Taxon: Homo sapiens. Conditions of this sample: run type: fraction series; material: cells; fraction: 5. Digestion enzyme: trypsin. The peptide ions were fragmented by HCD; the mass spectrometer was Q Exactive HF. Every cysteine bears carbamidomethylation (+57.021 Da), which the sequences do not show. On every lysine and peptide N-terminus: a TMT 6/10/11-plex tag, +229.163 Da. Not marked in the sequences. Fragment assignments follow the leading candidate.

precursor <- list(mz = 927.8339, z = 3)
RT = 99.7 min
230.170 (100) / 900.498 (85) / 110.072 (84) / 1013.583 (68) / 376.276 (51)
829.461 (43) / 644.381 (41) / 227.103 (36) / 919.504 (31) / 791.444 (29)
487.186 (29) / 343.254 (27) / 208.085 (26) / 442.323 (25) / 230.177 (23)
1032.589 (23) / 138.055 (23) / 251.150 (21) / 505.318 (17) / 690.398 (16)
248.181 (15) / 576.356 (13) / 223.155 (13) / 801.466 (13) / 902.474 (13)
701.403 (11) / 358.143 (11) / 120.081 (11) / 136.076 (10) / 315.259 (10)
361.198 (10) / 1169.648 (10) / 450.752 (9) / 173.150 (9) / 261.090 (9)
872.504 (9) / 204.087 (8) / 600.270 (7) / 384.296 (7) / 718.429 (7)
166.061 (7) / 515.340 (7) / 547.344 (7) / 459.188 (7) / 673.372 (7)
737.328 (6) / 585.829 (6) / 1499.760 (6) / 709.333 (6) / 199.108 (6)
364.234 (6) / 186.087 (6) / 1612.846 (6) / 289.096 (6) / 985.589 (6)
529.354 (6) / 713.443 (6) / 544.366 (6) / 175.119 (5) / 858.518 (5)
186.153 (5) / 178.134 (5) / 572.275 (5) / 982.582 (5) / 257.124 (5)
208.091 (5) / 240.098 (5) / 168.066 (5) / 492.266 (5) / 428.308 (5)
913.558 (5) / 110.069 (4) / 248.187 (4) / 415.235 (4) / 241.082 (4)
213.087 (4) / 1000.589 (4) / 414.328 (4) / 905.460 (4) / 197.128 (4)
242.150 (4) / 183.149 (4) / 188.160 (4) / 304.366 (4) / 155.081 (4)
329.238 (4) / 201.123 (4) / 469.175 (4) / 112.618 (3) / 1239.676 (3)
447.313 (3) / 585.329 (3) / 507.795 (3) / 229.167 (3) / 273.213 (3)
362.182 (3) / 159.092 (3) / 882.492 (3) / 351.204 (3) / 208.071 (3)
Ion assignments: 376.276 = y1 +K | 505.318 = y2 +E | 576.356 = y3 +A | 690.398 = y4 +N | 791.444 = y5 +T | 919.504 = y6 +Q | 1032.589 = y7 +L | 1169.648 = y8 +H | 585.329 = y8(2+) | 343.254 = b1 +L | 442.323 = b2 +V | 529.354 = b3 +S | 644.381 = b4 +D | 701.403 = b5 +G | 829.461 = b6 +Q | 900.498 = b7 +A | 1013.583 = b8 +L | 1239.676 = b10 +PE | 1499.760 = b12 +ME | 1612.846 = b13 +I | 673.372 = y4-NH3 | 902.474 = y6-NH3 | 507.795 = y7-H2O(2+) | 882.492 = b7-H2O | 315.259 = a1 | 414.328 = a2 | 801.466 = a6 | 872.504 = a7 | 985.589 = a8 | 186.087 = internal-GQ | 199.108 = internal-PE-CO | 223.155 = internal-IH-CO | 227.103 = internal-PE | 242.150 = internal-LQ | 251.150 = internal-IH | 257.124 = internal-GQA | 261.090 = internal-EM | 358.143 = internal-PEM | 364.234 = internal-IHL | 487.186 = internal-PEME | 600.270 = internal-PEMEI | 737.328 = internal-PEMEIH | 110.072 = imm(H) | 230.170 = intact tag
Assignment: LVSDGQALPEMEIHLQTNAEK (0.99)
Matched intensity: 72% | Backbone bonds with an ion: 18 of 20 | Protein: Heat shock protein 75 kDa, mitochondrial (TRAP1, Q12931) | Position in protein: 131-151 | Taxon: Homo sapiens